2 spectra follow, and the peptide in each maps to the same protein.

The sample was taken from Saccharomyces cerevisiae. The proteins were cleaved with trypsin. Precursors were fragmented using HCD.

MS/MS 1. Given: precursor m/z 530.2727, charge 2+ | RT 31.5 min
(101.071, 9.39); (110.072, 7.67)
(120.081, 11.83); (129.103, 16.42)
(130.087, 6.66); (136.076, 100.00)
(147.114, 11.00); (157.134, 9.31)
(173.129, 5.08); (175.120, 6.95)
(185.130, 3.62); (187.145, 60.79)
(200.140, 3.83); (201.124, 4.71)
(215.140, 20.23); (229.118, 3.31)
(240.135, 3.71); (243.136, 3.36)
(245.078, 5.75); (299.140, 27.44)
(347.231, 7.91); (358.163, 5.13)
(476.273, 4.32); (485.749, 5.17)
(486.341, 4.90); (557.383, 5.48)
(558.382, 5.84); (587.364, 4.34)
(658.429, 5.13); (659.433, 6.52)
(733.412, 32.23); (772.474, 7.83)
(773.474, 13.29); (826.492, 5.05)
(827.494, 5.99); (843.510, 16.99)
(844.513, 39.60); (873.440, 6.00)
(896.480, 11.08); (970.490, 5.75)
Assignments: [(129.103, "y1-H2O"), (130.087, "y1-NH3"), (136.076, "Imm-Y"), (147.114, "y1"), (299.140, "a2"), (347.231, "y3"), (476.273, "y4"), (733.412, "y7"), (896.480, "y8")]
Matches:
- YYGSIESIK (prob. 0.99)

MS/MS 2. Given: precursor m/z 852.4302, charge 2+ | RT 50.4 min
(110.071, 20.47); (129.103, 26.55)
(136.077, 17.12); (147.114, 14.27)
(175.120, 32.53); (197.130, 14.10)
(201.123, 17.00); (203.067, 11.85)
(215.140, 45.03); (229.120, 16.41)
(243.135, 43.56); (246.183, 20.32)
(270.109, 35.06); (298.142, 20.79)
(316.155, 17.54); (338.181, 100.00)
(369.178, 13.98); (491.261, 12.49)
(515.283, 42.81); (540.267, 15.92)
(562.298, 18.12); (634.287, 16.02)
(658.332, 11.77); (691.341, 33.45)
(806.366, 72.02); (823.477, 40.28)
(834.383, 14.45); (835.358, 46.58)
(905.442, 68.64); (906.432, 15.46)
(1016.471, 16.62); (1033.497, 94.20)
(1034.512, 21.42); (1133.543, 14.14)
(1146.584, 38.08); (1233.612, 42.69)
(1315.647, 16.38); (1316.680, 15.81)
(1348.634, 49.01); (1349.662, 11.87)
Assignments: [(175.120, "y1"), (201.123, "int SL"), (203.067, "int DS"), (215.140, "a2"), (229.120, "int LD"), (243.135, "b2"), (298.142, "int LDS-H2O"), (316.155, "int LDS"), (491.261, "y4"), (540.267, "b5-H2O"), (562.298, "y5"), (691.341, "y6"), (806.366, "y7"), (905.442, "y8"), (1016.471, "y9-NH3"), (1033.497, "y9"), (1146.584, "y10"), (1233.612, "y11"), (1348.634, "y12")]
Matches:
- ELLDSLQVDEATNTR (prob. 0.99)

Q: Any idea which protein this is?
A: Mitochondrial chaperone TCM62 (TCM62, P38228).

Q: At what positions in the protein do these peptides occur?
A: ELLDSLQVDEATNTR (84-98), YYGSIESIK (370-378).

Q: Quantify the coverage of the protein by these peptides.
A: The sequence coverage is 24 of 572 residues, equal to 4%.